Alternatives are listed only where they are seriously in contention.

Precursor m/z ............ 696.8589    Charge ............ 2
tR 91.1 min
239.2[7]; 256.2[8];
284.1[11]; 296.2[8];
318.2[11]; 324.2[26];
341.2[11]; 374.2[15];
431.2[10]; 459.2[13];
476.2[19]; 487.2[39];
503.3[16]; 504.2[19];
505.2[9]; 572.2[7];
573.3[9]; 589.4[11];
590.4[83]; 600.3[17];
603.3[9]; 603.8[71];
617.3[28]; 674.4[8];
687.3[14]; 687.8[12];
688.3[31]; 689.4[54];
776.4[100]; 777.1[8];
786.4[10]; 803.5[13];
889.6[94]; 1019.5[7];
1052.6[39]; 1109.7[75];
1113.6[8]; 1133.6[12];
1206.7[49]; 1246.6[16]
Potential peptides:
1. WPGYLSVSENIK (confidence 99%)
Calculated mass: 1391.7085 Da | Intensity explained: 81% | Cleavages seen: 11 of 11 | Protein: Light harvesting protein (AB1Y20_006543, A0AB34J0Z7) | Residues: 90-101 | Protein's organism: Prymnesium parvum | Neutral mass: 1391.703 Da | Stretches of unproven order: none
Annotation: 256.2 (a2); 284.1 (b2); 324.2 (b3-NH3); 341.2 (b3); 374.2 (y3); 476.2 (a4); 503.3 (y4); 504.2 (b4); 573.3 (y5-NH3); 589.4 (a5); 590.4 (y5); 603.8 (y11++); 617.3 (b5); 688.3 (p-H2O++); 689.4 (y6); 776.4 (y7); 803.5 (b7); 889.6 (y8); 1019.5 (b9); 1052.6 (y9); 1109.7 (y10); 1133.6 (b10); 1206.7 (y11); 1246.6 (b11)

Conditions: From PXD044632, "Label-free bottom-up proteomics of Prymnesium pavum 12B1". This sample is of Prymnesium parvum origin. The sample: strain: 12B1; material: lyophilized cell pellet; extract: tryptic peptides (urea/SDS lysate). The enzyme used for digestion was trypsin. The instrument was Orbitrap Fusion, and the fragmentation method was CID. Fragment m/z values are accurate only to about 0.5.